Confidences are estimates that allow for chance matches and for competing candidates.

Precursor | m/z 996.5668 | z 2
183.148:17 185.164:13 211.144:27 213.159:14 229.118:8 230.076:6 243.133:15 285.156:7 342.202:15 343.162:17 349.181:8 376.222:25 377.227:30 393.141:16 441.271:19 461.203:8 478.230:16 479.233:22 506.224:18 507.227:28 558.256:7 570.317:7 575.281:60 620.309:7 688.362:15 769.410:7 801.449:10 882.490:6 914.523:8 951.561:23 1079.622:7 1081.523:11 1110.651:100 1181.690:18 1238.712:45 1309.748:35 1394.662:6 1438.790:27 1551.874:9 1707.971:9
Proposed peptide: VLLDIEAGAPVLLIPESSR
ID confidence: 0.99
Intensity explained: 67% | Cleavages seen: 13 of 18 | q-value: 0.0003 | Source protein: Intermembrane lipid transfer protein VPS13D (VPS13D, Q5THJ4) | Residues the ladder does not order: V1-L2, L3-D4, P10-V11, S17-R19
Interpreted peaks: int IP-CO = 183.148, a(2)+ = 185.164, int IP = 211.144, b(2)+ = 213.159, int LD = 229.118, int IE = 243.133, int LLD = 342.202, y(3)+ = 349.181, b(4)+ = 441.271, y(4)-NH3+ = 461.203, y(4)+ = 478.230, y(5)-NH3+ = 558.256, y(5)+ = 575.281, y(6)+ = 688.362, y(7)+ = 801.449, b(9)+ = 882.490, y(8)+ = 914.523, y(10)+ = 1110.651, y(11)+ = 1181.690, y(12)+ = 1238.712, y(13)+ = 1309.748, y(14)+ = 1438.790, y(15)+ = 1551.874

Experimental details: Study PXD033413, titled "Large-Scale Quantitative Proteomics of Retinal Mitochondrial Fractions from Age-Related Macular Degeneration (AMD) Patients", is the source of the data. This one is from Homo sapiens. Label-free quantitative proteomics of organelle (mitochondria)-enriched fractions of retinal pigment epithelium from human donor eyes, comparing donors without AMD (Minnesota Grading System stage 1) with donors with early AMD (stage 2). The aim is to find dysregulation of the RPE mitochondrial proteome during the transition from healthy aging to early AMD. The sample: material: retinal pigment epithelium, organelle-enriched fraction; clinical group: early AMD (Minnesota Grading System stage 2). The sample was digested using trypsin. Source instrument: Orbitrap Fusion Lumos.